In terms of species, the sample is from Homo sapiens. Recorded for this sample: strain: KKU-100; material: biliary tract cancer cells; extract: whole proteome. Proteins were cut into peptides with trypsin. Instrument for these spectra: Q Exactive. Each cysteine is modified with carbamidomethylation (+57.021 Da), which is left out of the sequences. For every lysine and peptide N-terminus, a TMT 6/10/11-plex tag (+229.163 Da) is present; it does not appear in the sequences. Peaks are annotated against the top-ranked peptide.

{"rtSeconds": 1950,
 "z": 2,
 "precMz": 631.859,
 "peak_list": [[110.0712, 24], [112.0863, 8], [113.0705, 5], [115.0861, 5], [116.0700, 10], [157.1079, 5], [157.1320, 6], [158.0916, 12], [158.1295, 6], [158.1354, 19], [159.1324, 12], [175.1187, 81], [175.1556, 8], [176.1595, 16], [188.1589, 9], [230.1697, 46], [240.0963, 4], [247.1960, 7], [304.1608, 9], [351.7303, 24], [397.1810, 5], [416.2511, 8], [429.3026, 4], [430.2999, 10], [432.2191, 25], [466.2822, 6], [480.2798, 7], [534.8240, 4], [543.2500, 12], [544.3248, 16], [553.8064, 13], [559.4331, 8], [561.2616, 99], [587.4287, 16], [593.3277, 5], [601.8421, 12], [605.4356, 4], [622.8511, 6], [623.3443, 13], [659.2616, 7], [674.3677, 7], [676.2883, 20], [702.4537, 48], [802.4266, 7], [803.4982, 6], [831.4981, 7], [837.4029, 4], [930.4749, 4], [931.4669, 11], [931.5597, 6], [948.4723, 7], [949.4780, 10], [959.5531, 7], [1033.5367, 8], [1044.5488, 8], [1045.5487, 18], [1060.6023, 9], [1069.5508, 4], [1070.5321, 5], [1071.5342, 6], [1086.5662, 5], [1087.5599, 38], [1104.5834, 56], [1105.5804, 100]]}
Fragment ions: y(1) at 175.1187, y(2) at 304.1608, y(4) at 432.2191, y(5) at 561.2616, y(6) at 676.2883, b(1) at 587.4287, b(2) at 702.4537, b(3) at 831.4981, b(5) at 959.5531, b(5)^2+ at 480.2798, y(1)-18 at 157.1079, y(1)-17 at 158.0916, y(5)-18 at 543.2500, y(6)-17 at 659.2616, a(1) at 559.4331, a(3) at 803.4982, a(5) at 931.5597, prec-18^2+ at 622.8511, prec-17^2+ at 623.3443, immonium R-17 at 112.0863, intact tag at 230.1697
Potential peptides:
1. KDEAGER, 99%
Modified residues: only the fixed ones | Chemical formula: C47[13C]8H93N13[15N]2O18 | Calculated mass: 1261.7032 Da | Matched intensity: 45% | Backbone bonds with an ion: 5 of 6 | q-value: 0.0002 | Protein: Polyamine-modulated factor 1-binding protein 1 (PMFBP1, Q8TBY8) | Protein's organism: Homo sapiens | Order not fixed by the main ion series: A4-G5